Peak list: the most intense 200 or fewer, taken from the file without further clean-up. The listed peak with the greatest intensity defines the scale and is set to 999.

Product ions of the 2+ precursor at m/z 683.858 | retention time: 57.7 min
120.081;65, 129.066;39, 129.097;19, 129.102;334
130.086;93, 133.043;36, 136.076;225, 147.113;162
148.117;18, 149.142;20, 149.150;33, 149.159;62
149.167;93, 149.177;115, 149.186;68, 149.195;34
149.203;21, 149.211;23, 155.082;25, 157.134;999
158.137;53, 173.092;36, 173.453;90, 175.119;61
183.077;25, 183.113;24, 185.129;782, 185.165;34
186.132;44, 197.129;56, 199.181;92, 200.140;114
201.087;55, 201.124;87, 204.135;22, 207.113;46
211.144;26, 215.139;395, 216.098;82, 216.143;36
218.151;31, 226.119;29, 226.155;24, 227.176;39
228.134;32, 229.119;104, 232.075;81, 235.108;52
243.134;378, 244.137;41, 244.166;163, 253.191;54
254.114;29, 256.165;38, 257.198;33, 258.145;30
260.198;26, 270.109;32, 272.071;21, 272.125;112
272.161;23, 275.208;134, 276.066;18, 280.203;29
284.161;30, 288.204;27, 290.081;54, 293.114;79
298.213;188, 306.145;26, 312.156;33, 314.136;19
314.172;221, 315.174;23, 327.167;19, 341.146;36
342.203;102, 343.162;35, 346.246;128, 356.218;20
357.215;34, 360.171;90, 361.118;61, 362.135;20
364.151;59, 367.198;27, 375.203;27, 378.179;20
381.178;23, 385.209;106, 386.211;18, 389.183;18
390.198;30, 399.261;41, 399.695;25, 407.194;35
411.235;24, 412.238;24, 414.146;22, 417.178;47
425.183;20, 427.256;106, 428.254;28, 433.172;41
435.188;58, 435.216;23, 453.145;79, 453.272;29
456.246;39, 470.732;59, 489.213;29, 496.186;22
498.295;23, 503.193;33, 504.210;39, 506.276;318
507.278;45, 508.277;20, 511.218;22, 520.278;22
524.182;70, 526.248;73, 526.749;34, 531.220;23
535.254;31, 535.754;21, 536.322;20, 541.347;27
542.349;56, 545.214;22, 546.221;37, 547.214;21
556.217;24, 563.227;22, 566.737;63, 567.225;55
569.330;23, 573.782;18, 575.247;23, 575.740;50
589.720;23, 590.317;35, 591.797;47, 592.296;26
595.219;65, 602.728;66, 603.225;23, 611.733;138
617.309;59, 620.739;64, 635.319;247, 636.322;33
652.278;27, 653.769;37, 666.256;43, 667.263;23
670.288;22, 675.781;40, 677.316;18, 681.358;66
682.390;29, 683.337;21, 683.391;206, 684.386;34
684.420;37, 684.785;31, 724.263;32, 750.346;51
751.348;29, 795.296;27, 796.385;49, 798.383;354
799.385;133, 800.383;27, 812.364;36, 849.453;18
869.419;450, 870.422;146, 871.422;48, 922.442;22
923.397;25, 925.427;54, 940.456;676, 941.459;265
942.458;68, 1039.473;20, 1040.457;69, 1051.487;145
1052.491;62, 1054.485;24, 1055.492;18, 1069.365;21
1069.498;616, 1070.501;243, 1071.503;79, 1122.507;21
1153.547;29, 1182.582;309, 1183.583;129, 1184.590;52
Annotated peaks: 147.113 is y1 +K; 275.208 is y2 +K; 346.246 is y3 +A; 506.276 is y4 +C(+57.02); 635.319 is y5 +E; 798.383 is y6 +Y; 399.695 is y6++; 869.419 is y7 +A; 435.216 is y7++; 940.456 is y8 +A; 470.732 is y8++; 1069.498 is y9 +E; 535.254 is y9++; 1182.582 is y10 +I; 591.797 is y10++; 185.129 is b2 +AI; 298.213 is b3 +I; 427.256 is b4 +E; 498.295 is b5 +A; 569.330 is b6 +A; 129.102 is y1-H2O; 130.086 is y1-NH3; 257.198 is y2-H2O; 617.309 is y5-H2O; 922.442 is y8-H2O; 1051.487 is y9-H2O; 526.248 is y9-H2O++; 280.203 is b3-H2O; 157.134 is a2; 399.261 is a4; 173.092 is internal EA-CO; 183.077 is internal EA-H2O; 199.181 is internal II-CO; 200.140 is internal AK; 201.087 is internal EA; 207.113 is internal AY-CO; 215.139 is internal IE-CO; 227.176 is internal II; 232.075 is internal C(+57.02)A; 235.108 is internal AY; 243.134 is internal IE; 254.114 is internal EAA-H2O; 272.071 is internal EC(+57.02)-H2O; 272.125 is internal EAA; 290.081 is internal EC(+57.02); 293.114 is internal YE; 306.145 is internal AAY; 314.172 is internal IEA; 356.218 is internal IIE; 360.171 is internal C(+57.02)AK; 361.118 is internal EC(+57.02)A; 364.151 is internal AYE; 385.209 is internal IEAA; 435.188 is internal EAAY; 453.145 is internal YEC(+57.02); 489.213 is internal EC(+57.02)AK; 524.182 is internal AYEC(+57.02); 133.043 is C(cam) immonium; 136.076 is Y immonium; 148.117 is y1 13C; 158.137 is a2 13C; 186.132 is b2 13C; 216.143 is internal IE-CO 13C; 244.137 is internal IE 13C; 315.174 is internal IEA 13C; 386.211 is internal IEAA 13C; 507.278 is y4 13C; 508.277 is y4 13C2; 526.749 is y9-H2O++ 13C; 535.754 is y9++ 13C; 592.296 is y10++ 13C; 636.322 is y5 13C; 799.385 is y6 13C; 800.383 is y6 13C2; 870.422 is y7 13C; 871.422 is y7 13C2; 941.459 is y8 13C; 942.458 is y8 13C2; 1052.491 is y9-H2O 13C; 1070.501 is y9 13C; 1071.503 is y9 13C2; 1183.583 is y10 13C; 1184.590 is y10 13C2
Possible sequences: {"AIIEAAYEC(+57.02)AKK": "99%"}
Formula: C60H99N15O19S
Calculated monoisotopic mass: 1365.6962 Da
Share of listed intensity explained: 70%
Backbone bonds with an ion: 10 of 11
From protein: Pyruvate, phosphate dikinase (ppdK, D5RDT8)
Taxon: Fusobacterium nucleatum

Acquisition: The sample analysed here came from Fusobacterium nucleatum subsp. nucleatum ATCC 23726. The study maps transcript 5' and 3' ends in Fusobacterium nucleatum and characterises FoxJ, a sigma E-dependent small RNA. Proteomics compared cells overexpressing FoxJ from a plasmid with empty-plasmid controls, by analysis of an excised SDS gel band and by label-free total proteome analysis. Conditions of this sample: strain: ATCC 23726; material: cells; genome: NZ_CP028109.1. Protease for the digest: trypsin. Instrument: Orbitrap Fusion (fragmentation by HCD).